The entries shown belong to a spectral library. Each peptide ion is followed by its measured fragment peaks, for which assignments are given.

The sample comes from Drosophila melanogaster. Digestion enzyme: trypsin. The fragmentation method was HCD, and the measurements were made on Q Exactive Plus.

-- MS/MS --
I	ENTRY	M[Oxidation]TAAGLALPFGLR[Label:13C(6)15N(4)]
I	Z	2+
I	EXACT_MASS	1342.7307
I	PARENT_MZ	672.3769
Mass height Ion
97.240 6
101.072 5 int(AG-CO)
102.056 5
105.953 5
110.072 8
112.076 5
113.846 5
120.081 25 imm F
129.066 7 int(AG)
129.103 14
136.076 15
137.117 5
147.113 6
157.098 9
157.134 5
171.113 5 int(GL)
173.129 6
185.092 8 b2-CH4SO
185.128 12 y1
199.181 5
201.124 6
205.065 5
219.150 5
221.096 20 a2
231.080 11 b2-H2O
234.124 18
249.091 100 b2
249.171 15
274.122 6
276.102 12
277.167 8
292.133 5 a3
302.117 16 b3-H2O
320.128 44 b3
327.167 7 b4-CH4SO
355.233 5 y3
373.155 11 b4-H2O
391.165 17 b4
430.176 6 b5-H2O
448.186 6 b5
533.276 6
543.260 13 b6-H2O
581.333 5
589.852 5 y12-H2O^2+
598.354 6
599.355 87 y5
614.296 11 b7-H2O
632.307 8 b7
663.370 11 precursor-H2O^2+
707.343 8
707.847 9
712.439 40 y6
727.379 5 b8-H2O
783.476 77 y7
816.104 8
816.439 7
896.561 24 y8
952.579 5
953.582 99 y9
1024.619 88 y10
1066.594 24
1095.657 44 y11
1196.704 6 y12
1206.689 5
Certainty: firm, 99%

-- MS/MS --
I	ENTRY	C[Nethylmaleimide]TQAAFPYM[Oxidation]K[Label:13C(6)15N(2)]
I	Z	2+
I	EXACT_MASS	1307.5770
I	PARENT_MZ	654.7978
Mass height Ion
101.071 11 imm Q
102.056 6
110.072 8
120.081 23 imm F
129.103 19
136.076 27 imm Y
137.104 5
137.117 25 y1-H2O
147.113 6
155.127 12 y1
175.119 9
185.128 8
187.144 14
199.181 8
215.139 9
226.119 5
228.134 5
238.165 5 y2-CH4SO
257.059 16
267.043 13
285.054 7
287.088 6
298.212 5
299.139 5
302.118 6 a2
302.163 17 y2
312.101 10 b2-H2O
330.112 11 b2
345.225 5
395.102 23
408.159 12 int(PYM[Oxidation])
413.113 20
440.160 9 b3-H2O
458.171 29 b3
465.226 7 y3
481.239 7
484.150 27
498.281 33 y4-CH4SO
529.208 76 b4
544.269 5 y4-H2O
555.188 11
562.279 100 y4
569.330 6
578.980 20
579.313 16
600.245 24 b5
622.737 6
639.384 6
645.350 14 y5-CH4SO
649.678 23
650.012 27
671.421 6
709.348 32 y5
716.386 10 y6-CH4SO
742.456 7
752.440 8
760.457 9
780.384 24 y6
787.427 14 y7-CH4SO
797.442 5
851.422 26 y7
859.525 5
867.966 7
962.449 5 y8-NH3
Certainty: firm, 99%